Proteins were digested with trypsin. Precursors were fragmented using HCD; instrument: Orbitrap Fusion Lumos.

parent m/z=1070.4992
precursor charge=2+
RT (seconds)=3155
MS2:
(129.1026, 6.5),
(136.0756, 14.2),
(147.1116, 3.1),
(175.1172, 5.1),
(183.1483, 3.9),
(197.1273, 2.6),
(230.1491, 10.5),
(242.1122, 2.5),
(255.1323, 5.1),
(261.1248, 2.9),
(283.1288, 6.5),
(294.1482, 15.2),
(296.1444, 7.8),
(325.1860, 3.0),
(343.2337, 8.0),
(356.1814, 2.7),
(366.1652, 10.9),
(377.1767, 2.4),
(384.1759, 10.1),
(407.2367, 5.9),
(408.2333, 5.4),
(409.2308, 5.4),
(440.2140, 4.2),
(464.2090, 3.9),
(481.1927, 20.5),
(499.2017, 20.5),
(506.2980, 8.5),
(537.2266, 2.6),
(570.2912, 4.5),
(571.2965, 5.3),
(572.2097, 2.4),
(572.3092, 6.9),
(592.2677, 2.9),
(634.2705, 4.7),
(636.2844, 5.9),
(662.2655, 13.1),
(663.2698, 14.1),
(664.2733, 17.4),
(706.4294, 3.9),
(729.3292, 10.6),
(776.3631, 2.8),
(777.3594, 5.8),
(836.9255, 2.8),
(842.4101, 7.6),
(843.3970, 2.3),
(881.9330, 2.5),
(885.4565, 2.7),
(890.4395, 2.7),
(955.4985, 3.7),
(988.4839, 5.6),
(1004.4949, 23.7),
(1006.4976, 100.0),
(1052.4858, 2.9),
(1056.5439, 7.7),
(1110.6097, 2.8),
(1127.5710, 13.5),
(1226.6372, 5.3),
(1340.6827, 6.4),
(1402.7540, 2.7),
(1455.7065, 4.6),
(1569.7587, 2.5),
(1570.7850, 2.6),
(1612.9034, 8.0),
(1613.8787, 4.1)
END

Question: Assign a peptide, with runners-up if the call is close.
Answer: NMDPLNDNVATLLHQSSDR - highly likely, 90%

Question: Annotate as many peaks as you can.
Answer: 175.1172 -> y1 +R; 377.1767 -> y3 +SD; 464.2090 -> y4 +S; 592.2677 -> y5 +Q; 729.3292 -> y6 +H; 842.4101 -> y7 +L; 955.4985 -> y8 +L; 1056.5439 -> y9 +T; 1127.5710 -> y10 +A; 1226.6372 -> y11 +V; 1340.6827 -> y12 +N; 1455.7065 -> y13 +D; 1569.7587 -> y14 +N; 890.4395 -> y16^2 +PL; 881.9330 -> y16-17^2; 1004.4949 -> y18-18^2; 325.1860 -> int. PLN; 440.2140 -> int. DPLN

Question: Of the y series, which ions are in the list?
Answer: y1, y3, y4, y5, y6, y7, y8, y9, y10, y11, y12, y13, y14 and y16.

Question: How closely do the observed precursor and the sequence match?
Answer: That is an error of -8.2 ppm, since the calculated m/z is 1070.5080.

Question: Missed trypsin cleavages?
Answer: No, none.

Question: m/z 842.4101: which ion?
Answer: m/z 842.4101 is due to y7, that is, the last 7 residues (LHQSSDR), charge 1+.